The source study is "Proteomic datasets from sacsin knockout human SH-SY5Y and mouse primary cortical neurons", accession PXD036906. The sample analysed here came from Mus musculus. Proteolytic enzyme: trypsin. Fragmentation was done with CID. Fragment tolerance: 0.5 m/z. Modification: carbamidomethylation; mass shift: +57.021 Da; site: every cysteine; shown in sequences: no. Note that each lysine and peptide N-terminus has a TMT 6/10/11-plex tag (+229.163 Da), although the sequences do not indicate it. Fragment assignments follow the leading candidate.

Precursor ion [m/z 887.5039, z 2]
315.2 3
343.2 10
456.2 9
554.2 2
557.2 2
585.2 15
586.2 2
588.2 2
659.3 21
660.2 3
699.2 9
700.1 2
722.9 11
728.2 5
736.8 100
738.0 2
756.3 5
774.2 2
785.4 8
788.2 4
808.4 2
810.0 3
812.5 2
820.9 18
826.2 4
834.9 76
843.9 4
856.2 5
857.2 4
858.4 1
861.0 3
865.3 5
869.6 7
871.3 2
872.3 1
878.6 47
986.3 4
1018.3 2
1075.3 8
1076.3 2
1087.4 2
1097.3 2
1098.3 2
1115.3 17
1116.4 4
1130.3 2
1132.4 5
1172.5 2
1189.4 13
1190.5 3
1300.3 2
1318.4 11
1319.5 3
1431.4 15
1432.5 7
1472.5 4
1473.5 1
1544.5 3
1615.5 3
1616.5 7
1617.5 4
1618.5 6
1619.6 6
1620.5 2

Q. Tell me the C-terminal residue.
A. S, serine.

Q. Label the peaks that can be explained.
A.
315.2 a1
343.2 b1
456.2 b2
557.2 a3
585.2 b3
586.2 b3 isotope
659.3 y4
660.2 y4 isotope
699.2 b4
700.1 b4 isotope
728.2 a5
736.8 b9^2+
756.3 b5
788.2 y5
834.9 b11^2+
871.3 y6-H2O
878.6 precursor-H2O^2+
986.3 b7
1018.3 y7
1075.3 y8
1076.3 y8 isotope
1115.3 b8
1116.4 b8 isotope
1189.4 y9
1190.5 y9 isotope
1300.3 y10-H2O
1318.4 y10
1319.5 y10 isotope
1431.4 y11
1432.5 y11 isotope
1472.5 b9
1473.5 b9 isotope

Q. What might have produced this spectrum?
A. IIENGETEKPVS
Chance of being right: 99%
Next best: none in contention

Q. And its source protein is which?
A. Oligoribonuclease, mitochondrial (Rexo2, Q9D8S4), residues 226 to 237.

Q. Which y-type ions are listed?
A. y4, y5, y7, y8, y9, y10 and y11.

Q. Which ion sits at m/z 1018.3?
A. That peak, m/z 1018.3, is y7: the last 7 residues (ETEKPVS), charge 1+.

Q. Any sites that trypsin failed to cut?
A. None were missed.